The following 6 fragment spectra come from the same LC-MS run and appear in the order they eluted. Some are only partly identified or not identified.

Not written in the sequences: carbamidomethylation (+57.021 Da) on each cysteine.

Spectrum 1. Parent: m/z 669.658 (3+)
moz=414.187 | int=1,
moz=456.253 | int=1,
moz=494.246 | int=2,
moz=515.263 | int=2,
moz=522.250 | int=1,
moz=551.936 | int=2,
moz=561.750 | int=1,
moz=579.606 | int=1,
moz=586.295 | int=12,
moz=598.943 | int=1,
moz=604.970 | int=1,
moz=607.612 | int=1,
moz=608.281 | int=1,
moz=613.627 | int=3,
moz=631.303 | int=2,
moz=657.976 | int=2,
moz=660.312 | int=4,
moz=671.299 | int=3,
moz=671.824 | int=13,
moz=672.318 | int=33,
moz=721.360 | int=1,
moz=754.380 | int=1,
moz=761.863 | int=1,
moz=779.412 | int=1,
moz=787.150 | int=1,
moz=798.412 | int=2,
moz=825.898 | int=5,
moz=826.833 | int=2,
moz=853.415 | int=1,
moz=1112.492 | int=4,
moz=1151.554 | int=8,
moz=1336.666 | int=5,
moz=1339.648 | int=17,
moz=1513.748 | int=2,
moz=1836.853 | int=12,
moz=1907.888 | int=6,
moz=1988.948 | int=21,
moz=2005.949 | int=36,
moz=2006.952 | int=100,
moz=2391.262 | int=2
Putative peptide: VAGEHNIEETEHTEQKR (strong, 90%)
Identified fragments:
825.898: y13²⁺
1836.853: y15
1907.888: y16
608.281: b6
721.360: b7
2006.952: parent

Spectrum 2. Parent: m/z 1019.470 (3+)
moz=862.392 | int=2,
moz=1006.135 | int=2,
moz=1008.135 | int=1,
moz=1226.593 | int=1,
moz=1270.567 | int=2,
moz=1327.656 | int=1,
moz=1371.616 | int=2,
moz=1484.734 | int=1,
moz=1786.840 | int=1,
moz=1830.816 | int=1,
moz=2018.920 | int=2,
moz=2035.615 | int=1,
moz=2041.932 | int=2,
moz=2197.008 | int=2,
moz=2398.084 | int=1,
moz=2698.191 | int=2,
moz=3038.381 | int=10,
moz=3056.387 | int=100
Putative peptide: MELERPGGNEITR(+0.98)GGSTSYGTGSETESPR (weak, 40%)
Identified fragments:
862.392: y8
1270.567: y12
1371.616: y13
1830.816: y18
2398.084: y24
1226.593: b11
1327.656: b12
1484.734: b13
1786.840: b17
2698.191: b26
2018.920: b19-H2O
3056.387: parent

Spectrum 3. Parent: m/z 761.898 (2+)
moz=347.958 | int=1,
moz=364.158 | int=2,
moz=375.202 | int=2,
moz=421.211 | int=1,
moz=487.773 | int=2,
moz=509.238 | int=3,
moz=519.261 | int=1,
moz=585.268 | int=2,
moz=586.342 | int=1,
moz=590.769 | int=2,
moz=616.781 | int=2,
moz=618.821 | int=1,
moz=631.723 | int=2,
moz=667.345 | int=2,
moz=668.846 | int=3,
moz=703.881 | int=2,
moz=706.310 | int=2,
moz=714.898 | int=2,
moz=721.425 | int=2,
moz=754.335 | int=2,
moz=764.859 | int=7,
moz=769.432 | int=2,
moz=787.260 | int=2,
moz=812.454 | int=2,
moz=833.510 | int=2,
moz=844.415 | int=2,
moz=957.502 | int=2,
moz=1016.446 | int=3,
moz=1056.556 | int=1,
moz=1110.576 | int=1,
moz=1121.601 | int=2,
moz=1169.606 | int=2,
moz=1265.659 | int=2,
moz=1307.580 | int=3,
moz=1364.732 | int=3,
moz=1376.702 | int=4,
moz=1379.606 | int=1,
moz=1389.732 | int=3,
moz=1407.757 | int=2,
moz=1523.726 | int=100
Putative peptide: DRETAASLLQAGYK (moderate, 65%)
Identified fragments:
1407.757: y13
844.415: b8
957.502: b9
1376.702: b13
421.211: y4-NH3
1389.732: y13-H2O

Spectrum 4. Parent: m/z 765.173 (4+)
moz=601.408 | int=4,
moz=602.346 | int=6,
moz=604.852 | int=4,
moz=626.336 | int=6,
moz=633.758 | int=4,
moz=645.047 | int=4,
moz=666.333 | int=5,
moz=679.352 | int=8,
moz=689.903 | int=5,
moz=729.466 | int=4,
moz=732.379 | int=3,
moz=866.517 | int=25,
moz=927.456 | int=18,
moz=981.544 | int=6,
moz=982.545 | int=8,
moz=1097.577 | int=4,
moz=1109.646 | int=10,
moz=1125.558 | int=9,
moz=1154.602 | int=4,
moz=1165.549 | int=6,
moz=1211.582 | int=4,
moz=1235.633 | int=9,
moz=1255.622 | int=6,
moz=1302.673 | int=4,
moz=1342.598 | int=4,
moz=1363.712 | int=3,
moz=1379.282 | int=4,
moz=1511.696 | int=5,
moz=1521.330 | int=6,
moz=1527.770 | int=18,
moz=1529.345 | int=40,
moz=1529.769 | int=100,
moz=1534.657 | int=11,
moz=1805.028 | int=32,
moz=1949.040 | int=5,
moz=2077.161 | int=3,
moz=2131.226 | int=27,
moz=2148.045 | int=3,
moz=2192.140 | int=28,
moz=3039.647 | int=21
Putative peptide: VSDIRPGSDPTKPDATLVVKN(+0.98)HQLIVTR (strong, 90%)
Identified fragments:
601.408: y5
729.466: y6
866.517: y7
981.544: y8
1109.646: y9
604.852: y10²⁺
1805.028: y16
602.346: y16³⁺
645.047: y17³⁺
2131.226: y19
927.456: b9
1125.558: b11
1949.040: b19
2077.161: b20
2192.140: b21
1235.633: b12-H2O
1529.345: parent²⁺

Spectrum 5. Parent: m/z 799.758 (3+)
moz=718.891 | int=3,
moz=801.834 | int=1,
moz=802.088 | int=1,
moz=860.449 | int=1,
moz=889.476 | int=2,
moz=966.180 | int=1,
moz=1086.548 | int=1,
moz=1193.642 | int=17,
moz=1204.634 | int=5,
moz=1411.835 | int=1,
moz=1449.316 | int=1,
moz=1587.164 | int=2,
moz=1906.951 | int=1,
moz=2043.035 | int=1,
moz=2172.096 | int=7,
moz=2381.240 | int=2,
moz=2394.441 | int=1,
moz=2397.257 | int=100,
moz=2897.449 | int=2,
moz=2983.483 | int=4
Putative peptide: ILGAHQEVNLEPHVQEIEVSR (weak, 60%)
Identified fragments:
860.449: y7
1193.642: y10
2043.035: y17
1204.634: b11
2397.257: parent

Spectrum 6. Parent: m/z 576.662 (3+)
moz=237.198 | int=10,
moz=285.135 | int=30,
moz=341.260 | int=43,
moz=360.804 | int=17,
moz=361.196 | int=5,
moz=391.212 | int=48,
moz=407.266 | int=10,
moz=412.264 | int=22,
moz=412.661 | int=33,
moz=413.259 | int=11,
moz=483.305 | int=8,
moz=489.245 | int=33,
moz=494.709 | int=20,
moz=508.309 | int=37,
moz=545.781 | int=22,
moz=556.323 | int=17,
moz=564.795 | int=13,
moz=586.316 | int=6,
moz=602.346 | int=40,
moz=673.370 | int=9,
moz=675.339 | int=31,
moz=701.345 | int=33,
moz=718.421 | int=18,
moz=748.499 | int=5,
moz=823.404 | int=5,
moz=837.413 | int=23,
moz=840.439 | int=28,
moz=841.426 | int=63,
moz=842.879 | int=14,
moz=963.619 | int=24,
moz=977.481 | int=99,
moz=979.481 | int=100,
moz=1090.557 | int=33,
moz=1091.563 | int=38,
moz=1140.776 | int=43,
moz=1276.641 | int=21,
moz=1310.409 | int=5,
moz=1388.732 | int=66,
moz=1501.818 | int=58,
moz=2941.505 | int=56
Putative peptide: LLLLNAIHFQGFWR (moderate, 65%)
Identified fragments:
361.196: y2
977.481: y7
489.245: y7²⁺
1090.557: y8
545.781: y8²⁺
1388.732: y11
1501.818: y12
823.404: y6-NH3
602.346: b11-NH3²⁺
1091.563: y8+i

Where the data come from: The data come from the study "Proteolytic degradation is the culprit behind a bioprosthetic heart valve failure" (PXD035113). Organism of origin: Homo sapiens. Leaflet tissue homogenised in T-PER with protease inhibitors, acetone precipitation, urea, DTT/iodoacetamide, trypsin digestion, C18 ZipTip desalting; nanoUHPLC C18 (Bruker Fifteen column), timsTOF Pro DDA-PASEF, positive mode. The protease here was trypsin.